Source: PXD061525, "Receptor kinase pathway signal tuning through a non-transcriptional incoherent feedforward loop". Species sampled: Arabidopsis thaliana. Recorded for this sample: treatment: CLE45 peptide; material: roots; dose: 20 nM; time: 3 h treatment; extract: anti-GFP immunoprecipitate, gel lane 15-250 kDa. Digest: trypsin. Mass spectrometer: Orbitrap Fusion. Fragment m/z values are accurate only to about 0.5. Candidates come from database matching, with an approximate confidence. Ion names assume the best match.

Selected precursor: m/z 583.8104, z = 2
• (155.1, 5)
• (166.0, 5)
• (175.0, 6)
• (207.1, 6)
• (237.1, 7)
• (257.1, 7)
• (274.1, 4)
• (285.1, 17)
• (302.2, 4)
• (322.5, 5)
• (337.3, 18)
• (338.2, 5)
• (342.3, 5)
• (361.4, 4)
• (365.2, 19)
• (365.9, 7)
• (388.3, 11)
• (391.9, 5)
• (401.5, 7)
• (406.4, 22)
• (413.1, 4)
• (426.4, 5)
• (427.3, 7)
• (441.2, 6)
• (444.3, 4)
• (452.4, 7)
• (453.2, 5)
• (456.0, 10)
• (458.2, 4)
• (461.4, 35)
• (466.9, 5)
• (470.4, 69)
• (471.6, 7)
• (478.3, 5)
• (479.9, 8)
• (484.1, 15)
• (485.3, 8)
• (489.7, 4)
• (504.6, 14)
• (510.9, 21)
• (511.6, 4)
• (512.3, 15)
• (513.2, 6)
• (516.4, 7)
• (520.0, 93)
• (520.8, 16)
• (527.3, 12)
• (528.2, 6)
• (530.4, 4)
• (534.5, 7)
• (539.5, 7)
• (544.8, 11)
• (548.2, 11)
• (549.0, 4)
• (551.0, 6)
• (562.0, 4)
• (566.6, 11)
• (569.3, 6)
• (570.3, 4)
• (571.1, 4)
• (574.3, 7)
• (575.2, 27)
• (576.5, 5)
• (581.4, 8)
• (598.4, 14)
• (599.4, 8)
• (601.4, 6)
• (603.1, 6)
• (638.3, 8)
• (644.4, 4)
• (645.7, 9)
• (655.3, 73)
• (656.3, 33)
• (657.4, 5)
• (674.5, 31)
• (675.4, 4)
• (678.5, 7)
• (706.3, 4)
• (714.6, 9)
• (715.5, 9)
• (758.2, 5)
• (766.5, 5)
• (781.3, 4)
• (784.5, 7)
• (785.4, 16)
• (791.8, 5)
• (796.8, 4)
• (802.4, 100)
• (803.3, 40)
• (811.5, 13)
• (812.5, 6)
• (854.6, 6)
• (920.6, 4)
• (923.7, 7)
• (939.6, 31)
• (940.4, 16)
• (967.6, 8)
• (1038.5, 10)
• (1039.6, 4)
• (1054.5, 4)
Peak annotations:
- y4, 461.4
- y5, 598.4
- y6, 655.3
- y7, 802.4
- y8, 939.6
- y8++, 470.4
- y9, 1038.5
- y9++, 520.0
- b4, 365.2
- b5, 512.3
- b6, 569.3
- b7, 706.3
- y4-NH3, 444.3
- y5-NH3, 581.4
- y6-NH3, 638.3
- y7-H2O, 784.5
- y7-NH3, 785.4
- a4, 337.3
- b10++ or y9-H2O++, 510.9
- b5 isotope, 513.2
- y6 isotope, 656.3
- y7 isotope, 803.3
- y8 isotope, 940.4
- y9 isotope, 1039.6
Peptide matches:
1. AGVHFGHGTRK (0.99)
Modifications: none; Molecular formula: C51H79N19O13; Error: -3.6 ppm; Bond coverage: 6 of 10; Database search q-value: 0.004